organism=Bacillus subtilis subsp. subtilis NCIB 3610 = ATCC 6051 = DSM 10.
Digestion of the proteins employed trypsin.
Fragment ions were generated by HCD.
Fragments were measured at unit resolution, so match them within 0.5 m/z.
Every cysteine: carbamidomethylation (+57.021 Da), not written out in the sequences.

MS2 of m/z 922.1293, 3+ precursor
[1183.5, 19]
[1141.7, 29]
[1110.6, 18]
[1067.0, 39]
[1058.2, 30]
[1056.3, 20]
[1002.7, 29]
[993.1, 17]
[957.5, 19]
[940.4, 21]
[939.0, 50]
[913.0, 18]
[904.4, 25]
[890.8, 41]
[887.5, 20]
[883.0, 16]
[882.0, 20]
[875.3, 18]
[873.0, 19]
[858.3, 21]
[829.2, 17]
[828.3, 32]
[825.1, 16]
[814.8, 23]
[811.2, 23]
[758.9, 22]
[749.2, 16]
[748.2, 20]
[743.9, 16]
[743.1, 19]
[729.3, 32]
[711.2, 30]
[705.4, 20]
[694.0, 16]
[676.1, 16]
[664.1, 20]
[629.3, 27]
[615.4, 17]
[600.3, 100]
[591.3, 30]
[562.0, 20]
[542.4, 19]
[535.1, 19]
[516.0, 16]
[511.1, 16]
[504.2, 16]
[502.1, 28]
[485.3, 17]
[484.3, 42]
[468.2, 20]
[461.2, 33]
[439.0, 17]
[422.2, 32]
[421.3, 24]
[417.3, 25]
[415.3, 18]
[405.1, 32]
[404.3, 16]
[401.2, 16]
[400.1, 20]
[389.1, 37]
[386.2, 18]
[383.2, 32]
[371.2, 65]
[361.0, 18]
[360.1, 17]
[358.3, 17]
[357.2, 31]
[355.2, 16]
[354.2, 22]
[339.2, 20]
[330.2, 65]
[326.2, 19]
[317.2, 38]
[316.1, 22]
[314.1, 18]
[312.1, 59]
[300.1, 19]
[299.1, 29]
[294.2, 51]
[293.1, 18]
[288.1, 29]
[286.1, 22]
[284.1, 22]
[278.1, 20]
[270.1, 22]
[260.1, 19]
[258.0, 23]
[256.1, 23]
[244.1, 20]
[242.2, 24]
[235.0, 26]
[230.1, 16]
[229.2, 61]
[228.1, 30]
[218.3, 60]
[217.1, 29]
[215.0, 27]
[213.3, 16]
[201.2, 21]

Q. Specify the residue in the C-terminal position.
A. Residue: lysine (K).

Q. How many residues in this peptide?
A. It has 25 residues.

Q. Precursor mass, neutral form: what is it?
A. 2763.366 Da; that is (m/z − 1.00728) times 3.

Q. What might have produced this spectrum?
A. IDTATMQELNYEVDGNLKEPSVVAK, probability 99%

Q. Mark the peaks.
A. 218.3 y2 | 229.2 b2 | 312.1 b3-H2O | 317.2 y3 | 330.2 b3 | 383.2 b4-H2O | 484.3 b5-H2O | 485.3 b5-H2O iso1 | 600.3 y6 | 615.4 b6-H2O | 705.4 b12++ | 729.3 y7 | 743.1 y14++ | 1002.7 y18++ | 1067.0 y19++ | 1141.7 y11

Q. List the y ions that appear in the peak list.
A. y2, y3, y6, y7, y11, y14, y18 and y19.

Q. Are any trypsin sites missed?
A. The number of missed sites is 1: after K18.

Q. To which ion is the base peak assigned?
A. m/z 600.3 is assigned as y6, that is, the last 6 residues (PSVVAK), charge 1+.

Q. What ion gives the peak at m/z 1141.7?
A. The ion y11 gives the peak at m/z 1141.7; it corresponds to the last 11 residues (GNLKEPSVVAK), charge 1+.